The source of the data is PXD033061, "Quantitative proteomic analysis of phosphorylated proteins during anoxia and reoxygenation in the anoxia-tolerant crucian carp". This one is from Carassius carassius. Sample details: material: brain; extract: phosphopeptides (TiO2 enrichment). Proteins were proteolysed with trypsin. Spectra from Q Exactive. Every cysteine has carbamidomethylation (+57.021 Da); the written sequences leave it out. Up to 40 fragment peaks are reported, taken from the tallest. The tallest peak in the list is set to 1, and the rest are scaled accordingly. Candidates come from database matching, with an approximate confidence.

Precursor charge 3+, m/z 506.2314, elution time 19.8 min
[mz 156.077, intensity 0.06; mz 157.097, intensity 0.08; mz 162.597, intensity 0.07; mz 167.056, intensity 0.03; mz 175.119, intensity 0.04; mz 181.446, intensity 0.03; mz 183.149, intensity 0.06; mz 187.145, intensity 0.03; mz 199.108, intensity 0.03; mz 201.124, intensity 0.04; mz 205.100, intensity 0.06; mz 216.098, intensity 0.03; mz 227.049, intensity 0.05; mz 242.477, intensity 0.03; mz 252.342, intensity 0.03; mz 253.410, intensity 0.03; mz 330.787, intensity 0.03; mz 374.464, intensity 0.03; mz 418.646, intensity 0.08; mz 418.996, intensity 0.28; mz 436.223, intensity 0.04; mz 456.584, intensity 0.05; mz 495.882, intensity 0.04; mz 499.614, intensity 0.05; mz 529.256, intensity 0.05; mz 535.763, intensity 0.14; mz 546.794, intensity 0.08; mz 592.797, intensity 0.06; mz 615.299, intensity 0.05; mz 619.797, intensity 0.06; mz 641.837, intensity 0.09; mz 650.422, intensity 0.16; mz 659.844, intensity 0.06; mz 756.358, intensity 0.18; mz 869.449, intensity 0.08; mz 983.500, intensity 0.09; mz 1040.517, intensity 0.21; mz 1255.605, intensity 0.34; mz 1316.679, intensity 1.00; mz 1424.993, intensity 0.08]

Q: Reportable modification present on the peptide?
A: Nope.

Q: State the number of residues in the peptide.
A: It has 13 residues.

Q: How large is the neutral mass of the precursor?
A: Multiplying (m/z − 1.00728) by 3 gives a neutral mass of 1515.672 Da.

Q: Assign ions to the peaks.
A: {"y1 +H": 156.08, "y6": 756.36, "y7 +L": 869.45, "y8 +N": 983.50, "y9 +G": 1040.52, "y11 +SQ": 1255.61, "y11-NH3++": 619.80}

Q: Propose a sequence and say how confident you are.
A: TCSQGNLSLREDH [99%]

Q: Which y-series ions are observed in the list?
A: y1, y6, y7, y8, y9 and y11.

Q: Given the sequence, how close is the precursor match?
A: Calculation gives m/z 506.2318, hence an error of -0.8 ppm.